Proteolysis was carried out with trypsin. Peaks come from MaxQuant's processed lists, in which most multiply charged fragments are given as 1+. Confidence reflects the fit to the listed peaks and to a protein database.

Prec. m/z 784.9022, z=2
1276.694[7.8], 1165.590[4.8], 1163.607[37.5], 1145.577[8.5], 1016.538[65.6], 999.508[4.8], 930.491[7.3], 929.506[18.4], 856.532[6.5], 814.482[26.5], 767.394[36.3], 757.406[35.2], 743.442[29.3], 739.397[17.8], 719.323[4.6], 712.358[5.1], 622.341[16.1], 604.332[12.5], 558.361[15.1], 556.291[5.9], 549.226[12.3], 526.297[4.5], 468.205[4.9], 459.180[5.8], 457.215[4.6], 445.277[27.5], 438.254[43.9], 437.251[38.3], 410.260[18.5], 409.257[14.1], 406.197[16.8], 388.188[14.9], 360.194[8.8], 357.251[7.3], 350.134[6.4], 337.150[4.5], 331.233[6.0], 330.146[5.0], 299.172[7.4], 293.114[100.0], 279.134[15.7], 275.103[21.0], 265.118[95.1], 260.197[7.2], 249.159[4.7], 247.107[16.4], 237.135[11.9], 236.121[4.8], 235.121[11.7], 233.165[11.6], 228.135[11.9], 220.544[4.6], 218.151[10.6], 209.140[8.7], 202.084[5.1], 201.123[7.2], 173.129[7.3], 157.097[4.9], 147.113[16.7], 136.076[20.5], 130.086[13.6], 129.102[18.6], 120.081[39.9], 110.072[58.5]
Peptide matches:
1) EYIFSDAGQINLAK (prob. 99%)
Modifications: none
Formula: C71H109N17O23
Theoretical neutral mass: 1567.7882 Da
Precursor error: +1.0 ppm
Matched intensity: 56%
Backbone bonds with an ion: 11 of 13
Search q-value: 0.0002
Order not fixed by the main ion series: E1-Y2, G8-Q9
Peak labels:
1276.694[7.8] = y12, 1165.590[4.8] = none, 1163.607[37.5] = y11, 1145.577[8.5] = none, 1016.538[65.6] = y10, 999.508[4.8] = y10-NH3, 930.491[7.3] = none, 929.506[18.4] = y9, 856.532[6.5] = none, 814.482[26.5] = y8, 767.394[36.3] = none, 757.406[35.2] = none, 743.442[29.3] = y7, 739.397[17.8] = none, 719.323[4.6] = none, 712.358[5.1] = none, 622.341[16.1] = none, 604.332[12.5] = none, 558.361[15.1] = y5, 556.291[5.9] = none, 549.226[12.3] = none, 526.297[4.5] = none, 468.205[4.9] = none, 459.180[5.8] = none, 457.215[4.6] = none, 445.277[27.5] = y4, 438.254[43.9] = none, 437.251[38.3] = none, 410.260[18.5] = none, 409.257[14.1] = none, 406.197[16.8] = b3, 388.188[14.9] = b3-H2O, 360.194[8.8] = none, 357.251[7.3] = none, 350.134[6.4] = internal FSD, 337.150[4.5] = none, 331.233[6.0] = y3, 330.146[5.0] = none, 299.172[7.4] = internal GQI, 293.114[100.0] = b2, 279.134[15.7] = none, 275.103[21.0] = b2-H2O, 265.118[95.1] = a2, 260.197[7.2] = none, 249.159[4.7] = none, 247.107[16.4] = none, 237.135[11.9] = none, 236.121[4.8] = none, 235.121[11.7] = none, 233.165[11.6] = none, 228.135[11.9] = internal IN, 220.544[4.6] = none, 218.151[10.6] = y2, 209.140[8.7] = none, 202.084[5.1] = none, 201.123[7.2] = y2-NH3, 173.129[7.3] = none, 157.097[4.9] = none, 147.113[16.7] = y1, 136.076[20.5] = immonium Y, 130.086[13.6] = y1-NH3, 129.102[18.6] = y1-H2O, 120.081[39.9] = immonium F, 110.072[58.5] = none